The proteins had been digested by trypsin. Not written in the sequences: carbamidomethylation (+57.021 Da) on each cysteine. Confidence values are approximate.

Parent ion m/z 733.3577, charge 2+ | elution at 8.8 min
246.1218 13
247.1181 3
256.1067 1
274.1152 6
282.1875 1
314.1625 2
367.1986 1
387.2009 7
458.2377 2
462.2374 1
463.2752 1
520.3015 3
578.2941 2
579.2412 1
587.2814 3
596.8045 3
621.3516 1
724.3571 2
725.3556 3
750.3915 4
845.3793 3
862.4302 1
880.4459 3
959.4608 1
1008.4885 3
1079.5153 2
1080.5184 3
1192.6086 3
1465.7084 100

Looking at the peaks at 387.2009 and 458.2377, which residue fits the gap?
The gap is 71.0368, which matches alanine (A), residue mass 71.0371.

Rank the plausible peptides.
* CIIAEEETGKTSK (0.99)

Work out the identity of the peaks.
463.2752 -> y4, 520.3015 -> y5, 621.3516 -> y6, 750.3915 -> y7, 1008.4885 -> y9, 1079.5153 -> y10, 1192.6086 -> y11, 596.8045 -> y11^2+, 274.1152 -> b2, 387.2009 -> b3, 458.2377 -> b4, 587.2814 -> b5, 845.3793 -> b7, 862.4302 -> y8-NH3, 256.1067 -> b2-H2O, 246.1218 -> a2, 724.3571 -> prec-H2O^2+, 1465.7084 -> prec, 1080.5184 -> y10 M+1

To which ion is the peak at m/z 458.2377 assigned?
m/z 458.2377: b4, the first 4 residues (CIIA), charge 1+.